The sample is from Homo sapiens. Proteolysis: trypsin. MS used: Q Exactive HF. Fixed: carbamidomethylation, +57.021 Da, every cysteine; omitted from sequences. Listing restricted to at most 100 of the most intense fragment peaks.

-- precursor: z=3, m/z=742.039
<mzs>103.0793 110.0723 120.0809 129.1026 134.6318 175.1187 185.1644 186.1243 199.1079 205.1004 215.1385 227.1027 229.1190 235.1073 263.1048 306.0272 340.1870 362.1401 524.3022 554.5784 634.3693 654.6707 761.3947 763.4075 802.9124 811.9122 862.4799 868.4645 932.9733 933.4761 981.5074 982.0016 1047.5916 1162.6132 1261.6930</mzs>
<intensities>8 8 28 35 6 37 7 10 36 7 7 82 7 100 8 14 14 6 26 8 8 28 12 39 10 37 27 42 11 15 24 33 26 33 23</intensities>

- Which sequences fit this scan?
  DFPELTMEVDGKVESIMKR
Estimated probability: 0.99

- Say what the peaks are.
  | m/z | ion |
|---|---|
| 120.08 | imm(F) |
| 175.12 | y1+ |
| 186.12 | GK internal |
| 199.11 | PE-CO internal |
| 215.14 | LT internal |
| 227.10 | PE internal |
| 229.12 | EV internal |
| 235.11 | a2+ |
| 263.10 | b2+ |
| 340.19 | PEL internal |
| 362.14 | TME internal |
| 524.30 | y9++ |
| 634.37 | y5+ |
| 654.67 | y17+++ |
| 761.39 | y13++ |
| 763.41 | y6+ |
| 802.91 | y14-H2O++ |
| 811.91 | y14++ |
| 862.48 | y7+ |
| 868.46 | y15++ |
| 932.97 | y16++ |
| 933.48 | y16++ M+1 |
| 981.51 | y17++ |
| 982.00 | y17++ M+1 |
| 1047.59 | y9+ |
| 1162.61 | y10+ |
| 1261.69 | y11+ |